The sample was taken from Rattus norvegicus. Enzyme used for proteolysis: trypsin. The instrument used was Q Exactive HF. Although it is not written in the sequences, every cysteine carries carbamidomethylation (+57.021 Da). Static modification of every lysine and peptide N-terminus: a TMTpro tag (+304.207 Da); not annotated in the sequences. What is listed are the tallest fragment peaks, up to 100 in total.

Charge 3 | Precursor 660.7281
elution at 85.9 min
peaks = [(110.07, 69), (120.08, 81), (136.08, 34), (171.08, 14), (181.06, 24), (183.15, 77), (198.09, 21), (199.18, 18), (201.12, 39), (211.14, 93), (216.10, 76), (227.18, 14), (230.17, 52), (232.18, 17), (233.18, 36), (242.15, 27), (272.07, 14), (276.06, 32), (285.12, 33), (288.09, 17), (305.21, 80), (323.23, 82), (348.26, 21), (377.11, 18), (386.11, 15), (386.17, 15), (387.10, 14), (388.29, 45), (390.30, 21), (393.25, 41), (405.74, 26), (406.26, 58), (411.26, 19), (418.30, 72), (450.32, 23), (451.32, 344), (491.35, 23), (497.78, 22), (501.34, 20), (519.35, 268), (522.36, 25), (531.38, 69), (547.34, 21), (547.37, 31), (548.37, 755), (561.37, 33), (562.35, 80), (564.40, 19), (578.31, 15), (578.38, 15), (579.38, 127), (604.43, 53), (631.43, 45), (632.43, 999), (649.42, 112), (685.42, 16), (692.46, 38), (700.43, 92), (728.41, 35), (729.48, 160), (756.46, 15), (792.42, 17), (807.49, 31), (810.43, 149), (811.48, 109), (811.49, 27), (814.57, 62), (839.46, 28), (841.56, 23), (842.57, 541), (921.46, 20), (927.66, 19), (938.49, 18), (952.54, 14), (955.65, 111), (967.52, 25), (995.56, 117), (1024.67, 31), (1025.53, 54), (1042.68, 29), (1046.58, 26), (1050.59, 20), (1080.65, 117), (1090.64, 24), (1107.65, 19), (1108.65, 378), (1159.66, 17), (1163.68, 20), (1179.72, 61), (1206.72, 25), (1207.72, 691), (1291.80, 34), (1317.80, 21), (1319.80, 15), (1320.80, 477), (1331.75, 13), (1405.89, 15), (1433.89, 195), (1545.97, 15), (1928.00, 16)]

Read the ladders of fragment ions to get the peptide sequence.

Since the precursor at m/z 660.7281 has charge 3+, its neutral mass is 1979.162 Da.

y fragments, read from the C-terminus, starting with one water and one proton (19.018):
y1 451.32: +432.30 = K(+304.21)
y2 548.37: +97.05 = P
y3 649.42: +101.05 = T
y5 938.49: +289.07 = a gap that may be C(+57.02) + E (this step gives no order)
y6 1025.53: +87.04 = S
Delta (MH+ - last y): 954.64 = an unread stretch

b-ion series, N-terminus onward, starting at 1.007 (a proton):
b1 406.26: +405.25 = T with the terminal +304.21
b2 519.35: +113.09 = L/I
b3 632.43: +113.08 = L/I
b4 729.48: +97.05 = P
b5 842.57: +113.09 = L/I
b6 955.65: +113.08 = L/I
b7 1042.68: +87.03 = S
b9 1331.75: +289.07 = a gap that may be C(+57.02) + E (this step gives no order)
From the last b ion to the whole peptide (MH+, less water): 630.41 = an unread stretch

Result: TLLPLLS[gap 289.07]TPK, incomplete where a mass is shown. L is written for L/I.

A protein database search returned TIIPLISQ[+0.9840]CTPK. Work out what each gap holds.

Q[+0.9840]C[+57.0215] weighs 289.073, for the gap of 289.07.
Total: 1979.162 Da calculated, 1979.162 Da from the precursor.

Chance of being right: 95%
Peaks accounted for: 632.43 -> b3; 548.37 -> y2; 842.57 -> b5; 451.32 -> y1; 519.35 -> b2; 729.48 -> b4; 649.42 -> y3; 955.65 -> b6; 211.14 -> int IP; 305.21 -> whole tag; 183.15 -> int IP-CO; 814.57 -> a5; 406.26 -> b1; 1025.53 -> y6; 604.43 -> a3; 201.12 -> int IS; 1024.67 -> b7-H2O; 1042.68 -> b7; 491.35 -> a2; 921.46 -> y5-NH3; 501.34 -> b2-H2O; 927.66 -> a6; 411.26 -> int PLIS; 938.49 -> y5; 199.18 -> int II-CO; 377.11 -> int SQ[+0.9840]C; 792.42 -> y4-NH3; 227.18 -> int II; 1331.75 -> b9